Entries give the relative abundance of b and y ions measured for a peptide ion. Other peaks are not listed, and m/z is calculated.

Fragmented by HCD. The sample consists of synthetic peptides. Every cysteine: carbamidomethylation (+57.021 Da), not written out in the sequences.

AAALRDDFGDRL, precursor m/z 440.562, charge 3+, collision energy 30
* (143.081 16.0) b2
* (214.119 2.0) b3
* (288.203 8.0) y2
* (460.251 9.0) y4
* (497.241 7.0) y8²⁺
* (553.783 20.0) y9²⁺
* (589.302 100.0) y10²⁺
* (607.320 10.0) y5
* (624.820 46.0) y11²⁺
* (713.358 3.0) b7
* (722.347 1.0) y6
* (837.374 3.0) y7

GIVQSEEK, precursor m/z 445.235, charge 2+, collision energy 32
* (147.113 24.0) y1
* (171.113 33.0) b2
* (270.181 10.0) b3
* (276.155 22.0) y2
* (360.182 11.0) y6²⁺
* (492.230 56.0) y4
* (620.289 50.0) y5
* (719.357 100.0) y6

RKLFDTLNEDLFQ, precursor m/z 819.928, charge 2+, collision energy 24
* (147.076 46.0) y1
* (285.203 4.0) b2
* (294.145 75.0) y2
* (398.287 5.0) b3
* (407.229 9.0) y3
* (494.782 1.0) b8²⁺
* (522.256 4.0) y4
* (545.356 6.0) b4
* (559.304 4.0) b9²⁺
* (616.817 74.0) b10²⁺
* (651.298 2.0) y5
* (660.383 19.0) b5
* (673.359 88.0) b11²⁺
* (746.893 100.0) b12²⁺
* (761.430 5.0) b6
* (765.341 5.0) y6
* (874.515 12.0) b7
* (878.425 2.0) y7
* (979.473 4.0) y8
* (988.557 8.0) b8
* (1117.600 10.0) b9
* (1232.627 26.0) b10
* (1345.711 48.0) b11
* (1492.779 27.0) b12

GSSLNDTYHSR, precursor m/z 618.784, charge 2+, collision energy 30
* (145.061 5.0) b2
* (175.119 7.0) y1
* (232.093 10.0) b3
* (262.151 24.0) y2
* (332.164 2.0) y5²⁺
* (345.177 3.0) b4
* (399.210 22.0) y3
* (446.699 19.0) y7²⁺
* (459.220 2.0) b5
* (503.241 19.0) y8²⁺
* (546.757 26.0) y9²⁺
* (562.273 25.0) y4
* (574.247 2.0) b6
* (590.273 9.0) y10²⁺
* (663.321 42.0) y5
* (778.348 43.0) y6
* (892.391 100.0) y7
* (975.417 4.0) b9
* (1005.475 16.0) y8
* (1092.507 8.0) y9

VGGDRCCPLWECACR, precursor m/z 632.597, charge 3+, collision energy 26
* (157.097 4.0) b2
* (175.119 4.0) y1
* (283.612 4.0) y4²⁺
* (335.150 5.0) y2
* (348.134 2.0) y5²⁺
* (403.158 13.0) b7²⁺
* (406.187 17.0) y3
* (441.173 14.0) y6²⁺
* (451.684 19.0) b8²⁺
* (508.226 24.0) b9²⁺
* (546.242 10.0) y8²⁺
* (566.217 43.0) y4
* (601.266 24.0) b10²⁺
* (645.277 2.0) b6
* (665.787 9.0) b11²⁺
* (695.260 84.0) y5
* (745.802 1.0) b12²⁺
* (784.323 2.0) y11²⁺
* (805.308 26.0) b7
* (870.347 15.0) y13²⁺
* (881.339 100.0) y6
* (898.858 35.0) y14²⁺
* (994.423 6.0) y7
* (1015.445 41.0) b9
* (1091.476 8.0) y8
* (1201.524 4.0) b10

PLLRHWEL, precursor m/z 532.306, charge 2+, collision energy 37
* (132.102 24.0) y1
* (211.144 25.0) b2
* (309.198 10.0) b5²⁺
* (402.237 21.0) b6²⁺
* (466.759 25.0) b7²⁺
* (480.329 71.0) b4
* (584.283 11.0) y4
* (617.388 92.0) b5
* (740.384 31.0) y5
* (803.468 18.0) b6
* (853.468 100.0) y6
* (932.510 10.0) b7
* (966.552 84.0) y7

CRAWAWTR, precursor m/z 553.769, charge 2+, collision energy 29
* (175.119 98.0) y1
* (276.167 16.0) y2
* (317.139 29.0) b2
* (360.185 3.0) y5²⁺
* (388.176 10.0) b3
* (416.190 5.0) b6²⁺
* (462.246 21.0) y3
* (466.713 3.0) b7²⁺
* (473.754 5.0) y7²⁺
* (533.283 41.0) y4
* (574.255 16.0) b4
* (645.293 46.0) b5
* (719.362 43.0) y5
* (790.399 100.0) y6
* (831.372 59.0) b6
* (932.420 38.0) b7

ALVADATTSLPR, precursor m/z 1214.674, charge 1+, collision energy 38
* (175.119 27.0) y1
* (185.128 41.0) b2
* (272.172 60.0) y2
* (284.197 40.0) b3
* (355.234 10.0) b4
* (385.256 14.0) y3
* (470.261 24.0) b5
* (472.288 13.0) y4
* (541.298 16.0) b6
* (573.336 9.0) y5
* (642.346 7.0) b7
* (674.383 5.0) y6
* (745.420 100.0) y7
* (830.425 2.0) b9
* (860.447 4.0) y8
* (931.484 3.0) y9
* (1030.553 2.0) y10

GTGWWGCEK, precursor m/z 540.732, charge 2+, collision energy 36
* (147.113 10.0) y1
* (159.076 12.0) b2
* (276.155 14.0) y2
* (340.147 3.0) y5²⁺
* (402.177 4.0) b4
* (436.186 21.0) y3
* (493.208 94.0) y4
* (588.257 1.0) b5
* (679.287 100.0) y5
* (865.366 10.0) y6
* (922.388 25.0) y7

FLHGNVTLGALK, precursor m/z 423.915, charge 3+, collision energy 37
* (147.113 64.0) y1
* (251.173 1.0) y5²⁺
* (260.197 56.0) y2
* (261.160 2.0) b2
* (285.145 2.0) b5²⁺
* (331.234 18.0) y3
* (385.203 1.0) b7²⁺
* (388.255 100.0) y4
* (398.219 38.0) b3
* (455.240 15.0) b4
* (501.340 53.0) y5
* (569.283 46.0) b5
* (602.387 17.0) y6
* (668.352 19.0) b6
* (769.399 1.0) b7

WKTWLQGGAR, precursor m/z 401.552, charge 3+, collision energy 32
* (152.092 2.0) y3²⁺
* (158.094 13.0) b2²⁺
* (175.119 27.0) y1
* (180.603 3.0) y4²⁺
* (246.156 6.0) y2
* (303.178 13.0) y3
* (315.182 6.0) b2
* (358.200 1.0) b5²⁺
* (360.199 100.0) y4
* (416.229 7.0) b3
* (488.258 56.0) y5
* (508.785 3.0) y9²⁺
* (601.342 11.0) y6
* (602.309 7.0) b4
* (715.393 2.0) b5
* (787.421 8.0) y7
* (888.469 5.0) y8

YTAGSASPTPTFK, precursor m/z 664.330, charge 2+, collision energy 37
* (147.113 7.0) y1
* (265.118 18.0) b2
* (294.181 22.0) y2
* (336.155 2.0) b3
* (345.695 1.0) y6²⁺
* (393.177 2.0) b4
* (395.229 8.0) y3
* (492.282 100.0) y4
* (593.329 7.0) y5
* (690.382 41.0) y6
* (777.414 26.0) y7
* (848.451 13.0) y8
* (935.483 10.0) y9
* (992.505 23.0) y10
* (1063.542 25.0) y11
* (1164.589 5.0) y12